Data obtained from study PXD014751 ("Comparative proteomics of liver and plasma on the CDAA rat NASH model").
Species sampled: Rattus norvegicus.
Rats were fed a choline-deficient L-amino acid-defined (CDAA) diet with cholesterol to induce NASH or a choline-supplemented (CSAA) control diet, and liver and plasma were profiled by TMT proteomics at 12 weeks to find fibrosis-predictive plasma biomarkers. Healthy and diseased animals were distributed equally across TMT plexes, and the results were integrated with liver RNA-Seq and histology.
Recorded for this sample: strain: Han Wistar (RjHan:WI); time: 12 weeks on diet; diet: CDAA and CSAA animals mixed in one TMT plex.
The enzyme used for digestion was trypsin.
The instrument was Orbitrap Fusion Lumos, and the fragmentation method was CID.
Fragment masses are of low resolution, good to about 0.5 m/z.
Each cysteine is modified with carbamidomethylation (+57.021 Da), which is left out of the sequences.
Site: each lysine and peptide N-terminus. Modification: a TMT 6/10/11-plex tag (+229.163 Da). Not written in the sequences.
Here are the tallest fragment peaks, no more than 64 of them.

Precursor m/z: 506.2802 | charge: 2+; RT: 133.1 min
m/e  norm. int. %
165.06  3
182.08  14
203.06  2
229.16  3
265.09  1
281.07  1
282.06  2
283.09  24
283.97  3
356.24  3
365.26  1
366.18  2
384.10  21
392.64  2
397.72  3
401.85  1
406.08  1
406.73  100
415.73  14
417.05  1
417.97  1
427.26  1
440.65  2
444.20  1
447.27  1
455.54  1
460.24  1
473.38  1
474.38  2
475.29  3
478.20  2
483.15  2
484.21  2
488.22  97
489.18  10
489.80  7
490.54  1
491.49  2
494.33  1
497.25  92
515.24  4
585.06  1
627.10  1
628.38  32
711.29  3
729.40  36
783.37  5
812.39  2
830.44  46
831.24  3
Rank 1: GEVITTY, 0.95
Modifications: only the fixed ones; Theoretical neutral mass: 1010.5487 Da; Explained intensity: 33%; Bonds covered: 4 of 6; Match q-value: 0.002; Source protein: Alpha-aminoadipic semialdehyde dehydrogenase (Aldh7a1, Q64057); Residues: 63-69; Protein's organism: Rattus norvegicus; Precursor neutral mass: 1010.546 Da; Specificity: one end was not made by the enzyme; Order taken from the database: G1-V3
Explained peaks: 182.08 y1, 283.09 y2, 384.10 y3, 515.24 b3, 628.38 b4, 729.40 b5, 830.44 b6, 165.06 y1-NH3, 711.29 b5-H2O, 812.39 b6-H2O